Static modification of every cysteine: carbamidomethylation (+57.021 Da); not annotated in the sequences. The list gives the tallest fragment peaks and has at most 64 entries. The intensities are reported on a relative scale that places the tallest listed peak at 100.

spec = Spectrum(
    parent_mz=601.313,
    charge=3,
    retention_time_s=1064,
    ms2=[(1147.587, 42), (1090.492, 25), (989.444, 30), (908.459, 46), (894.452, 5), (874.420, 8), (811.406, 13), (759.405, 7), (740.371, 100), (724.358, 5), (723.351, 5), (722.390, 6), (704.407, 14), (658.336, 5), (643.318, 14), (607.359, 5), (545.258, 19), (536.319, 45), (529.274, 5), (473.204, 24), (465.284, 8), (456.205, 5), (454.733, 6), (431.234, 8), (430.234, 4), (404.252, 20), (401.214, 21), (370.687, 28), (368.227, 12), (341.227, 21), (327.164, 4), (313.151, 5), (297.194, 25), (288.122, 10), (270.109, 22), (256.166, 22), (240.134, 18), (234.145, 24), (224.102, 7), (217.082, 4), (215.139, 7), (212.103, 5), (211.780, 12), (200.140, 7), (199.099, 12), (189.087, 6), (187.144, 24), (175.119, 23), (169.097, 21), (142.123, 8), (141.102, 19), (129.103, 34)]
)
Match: ESAAPAKPAAPAPNQPER
Chance of being right: 0.99
PTMs: none | Monoisotopic mass: 1800.9119 Da | Explained intensity: 59% | Bonds covered: 12 of 17 | Neutral mass: 1800.917 Da
Peak identities:
175.12 → y1
401.21 → y3
529.27 → y4
643.32 → y5
740.37 → y6
370.69 → y6 2+
811.41 → y7
908.46 → y8
454.73 → y8 2+
1147.59 → y11
722.39 → y14 2+
217.08 → b2
288.12 → b3
456.21 → b5
723.35 → y6-NH3
270.11 → b3-H2O
189.09 → a2
141.10 → internal-AP-CO
169.10 → internal-AP
200.14 → internal-AK
212.10 → internal-PN
240.13 → internal-AAP
297.19 → internal-PAK
327.16 → internal-SAAP
368.23 → internal-APAK
465.28 → internal-PAKPA
536.32 → internal-PAKPAA

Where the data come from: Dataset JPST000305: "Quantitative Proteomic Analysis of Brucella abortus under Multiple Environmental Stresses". Biological source: Brucella abortus. Sample details: strain: 104-M; material: cells. The protein sample was treated with trypsin for digestion. Acquired on Q Exactive.